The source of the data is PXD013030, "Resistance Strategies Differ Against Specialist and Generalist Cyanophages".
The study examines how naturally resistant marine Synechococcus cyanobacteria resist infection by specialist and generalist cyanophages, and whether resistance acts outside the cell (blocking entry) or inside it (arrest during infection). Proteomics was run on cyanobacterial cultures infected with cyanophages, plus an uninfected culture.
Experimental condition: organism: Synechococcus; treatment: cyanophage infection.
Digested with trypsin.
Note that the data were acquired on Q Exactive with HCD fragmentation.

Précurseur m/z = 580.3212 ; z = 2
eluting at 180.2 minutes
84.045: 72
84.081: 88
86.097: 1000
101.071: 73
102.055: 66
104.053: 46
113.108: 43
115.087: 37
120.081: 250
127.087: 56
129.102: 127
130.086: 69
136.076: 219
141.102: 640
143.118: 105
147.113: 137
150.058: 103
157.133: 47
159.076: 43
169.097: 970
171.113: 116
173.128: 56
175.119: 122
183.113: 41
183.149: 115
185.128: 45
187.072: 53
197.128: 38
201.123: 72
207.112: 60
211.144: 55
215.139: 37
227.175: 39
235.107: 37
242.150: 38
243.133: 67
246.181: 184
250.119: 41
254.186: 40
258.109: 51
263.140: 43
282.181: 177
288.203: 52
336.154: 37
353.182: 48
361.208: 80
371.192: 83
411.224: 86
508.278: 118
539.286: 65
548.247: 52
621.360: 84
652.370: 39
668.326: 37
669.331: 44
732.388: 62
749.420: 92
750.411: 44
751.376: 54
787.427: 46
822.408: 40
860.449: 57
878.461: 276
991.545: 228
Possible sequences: {"[+26.0157]-AAIEQLFDVK": "probable"}
PTMs: an acetaldehyde adduct on the N-terminus
Calculated mass: 1158.6285 Da
Mass error: -0.5 ppm
Peak labels: 84.045 (imm(E-H2O)), 84.081 (imm(K-NH3)), 86.097 (imm(L/I)), 101.071 (imm(Q)), 102.055 (imm(E)), 120.081 (imm(F)), 129.102 (y_1-H2O), 130.086 (y_1-NH3), 141.102 (a_2), 147.113 (y_1), 157.133 (internal AI-CO), 169.097 (b_2), 185.128 (internal AI), 215.139 (internal IE-CO), 242.150 (internal QL), 243.133 (internal IE), 246.181 (y_2), 254.186 (a_3), 258.109 (internal EQ), 282.181 (b_3), 353.182 (internal IEQ-H2O), 361.208 (y_3), 371.192 (internal IEQ), 411.224 (b_4), 508.278 (y_4), 539.286 (b_5), 621.360 (y_5), 652.370 (b_6), 732.388 (y_6-NH3), 749.420 (y_6), 860.449 (y_7-H2O), 878.461 (y_7), 991.545 (y_8)